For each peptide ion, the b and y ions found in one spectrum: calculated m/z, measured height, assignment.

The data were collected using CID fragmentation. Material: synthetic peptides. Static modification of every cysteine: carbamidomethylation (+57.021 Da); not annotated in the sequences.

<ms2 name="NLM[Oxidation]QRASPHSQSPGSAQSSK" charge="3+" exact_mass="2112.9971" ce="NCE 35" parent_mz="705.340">
<masses>228.134 321.177 381.193 449.235 457.729 503.228 526.259 569.775 600.784 607.305 633.804 649.310 659.329 664.326 677.320 692.826 730.366 754.357 761.379 797.873 806.395 817.398 833.392 848.411 870.425 897.421 914.451 940.937 943.942 976.469 984.453 1051.510 1063.501 1353.633</masses>
<heights>71 95 48 48 24 48 333 310 95 95 238 286 190 214 405 190 24 167 1000 24 48 357 119 428 95 190 71 143 238 238 24 119 524 24</heights>
<label>"b_2" "y_3" "y_8++" "y_4" "b_8++" "b_4" "b_9++" "b_10++" "y_12++" "y_6" "b_11++" "y_13++" "b_5" "y_7" "b_12++" "y_14++" "b_6" "b_14++" "y_8" "b_15++" "y_16++" "b_7" "b_16++" "y_9" "y_17++" "b_17++" "b_8" "b_18++" "y_18++" "y_10" "b_19++" "b_9" "y_11" "b_12"</label>
</ms2>

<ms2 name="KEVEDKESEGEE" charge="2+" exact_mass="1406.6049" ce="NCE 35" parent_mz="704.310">
<masses>258.145 334.124 357.213 404.172 463.167 473.230 486.256 537.751 550.199 601.283 630.783 640.262 679.242 729.378 807.337 858.420 922.364 945.452 1051.406 1074.495 1131.516 1150.475 1260.559 1279.517</masses>
<heights>50 70 180 20 20 40 310 150 160 530 1000 180 100 230 650 320 510 240 320 440 220 580 60 570</heights>
<label>"b_2" "y_3" "b_3" "y_7++" "y_4" "b_8++" "b_4" "b_9++" "y_5" "b_5" "b_11++" "y_11++" "y_6" "b_6" "y_7" "b_7" "y_8" "b_8" "y_9" "b_9" "b_10" "y_10" "b_11" "y_11"</label>
</ms2>

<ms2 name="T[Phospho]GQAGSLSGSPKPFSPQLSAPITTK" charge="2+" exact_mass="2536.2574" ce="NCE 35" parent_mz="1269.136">
<masses>462.292 495.160 559.345 576.258 582.192 624.785 630.382 645.359 695.276 717.414 741.835 757.932 782.308 790.361 806.459 830.498 839.329 854.391 878.486 910.933 922.002 926.362 954.449 958.557 978.544 989.967 1022.060 1023.414 1038.494 1050.570 1055.609 1086.089 1095.036 1142.642 1150.118 1151.509 1178.629 1196.083 1289.710 1386.763 1395.630 1482.662 1514.858 1611.911 1698.943 1707.774 1755.964 1820.858 1842.996 1907.890 1956.080 1978.927</masses>
<heights>40 30 780 40 20 10 210 40 30 260 120 80 60 20 60 150 60 10 90 30 150 70 10 80 130 50 190 180 240 480 570 960 20 430 340 160 770 80 80 1000 160 110 120 670 220 60 180 70 170 40 40 300</heights>
<label>"y_4" "b_5" "y_5" "b_12++" "b_6" "b_13++" "y_6" "y_12++" "b_7" "y_7" "b_15++" "y_14++" "b_8" "b_16++" "y_15++" "y_8" "b_9" "b_17++" "y_17++" "b_18++" "y_18++" "b_10" "b_19++" "y_9" "y_19++" "b_20++" "y_20++" "b_11" "b_21++" "y_21++" "y_10" "y_22++" "b_22++" "y_11" "y_23++" "b_12" "y_24++" "b_24++" "y_12" "y_13" "b_14" "b_15" "y_14" "y_15" "y_16" "b_17" "y_17" "b_18" "y_18" "b_19" "y_19" "b_20"</label>
</ms2>

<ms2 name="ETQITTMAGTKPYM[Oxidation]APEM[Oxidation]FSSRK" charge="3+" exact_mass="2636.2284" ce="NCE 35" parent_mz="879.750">
<masses>303.214 359.156 390.246 450.716 472.240 477.278 499.242 534.761 573.288 581.792 608.278 624.346 630.319 674.336 689.810 711.850 738.336 771.382 785.368 802.384 805.376 820.887 852.908 869.413 900.424 916.937 982.457 997.477 1007.452 1032.981 1034.482 1068.514 1080.986 1083.505 1124.502 1140.047 1162.577 1204.076 1215.550 1246.069 1254.600 1422.693 1475.666</masses>
<heights>45 68 34 11 91 34 91 23 80 34 34 102 34 125 68 34 284 159 80 102 375 68 932 57 45 455 330 114 34 523 239 45 11 1000 23 330 11 91 11 57 34 11 34</heights>
<label>"y_2" "b_3" "y_3" "y_7++" "b_4" "y_4" "y_8++" "y_9++" "b_5" "b_11++" "y_10++" "y_5" "b_12++" "b_6" "y_11++" "b_13++" "y_12++" "y_6" "b_14++" "y_13++" "b_7" "b_15++" "y_14++" "b_16++" "y_7" "y_16++" "y_17++" "y_8" "b_18++" "y_18++" "b_10" "y_9" "b_19++" "y_19++" "b_20++" "y_20++" "b_11" "y_21++" "y_10" "b_22++" "y_22++" "b_13" "y_12"</label>
</ms2>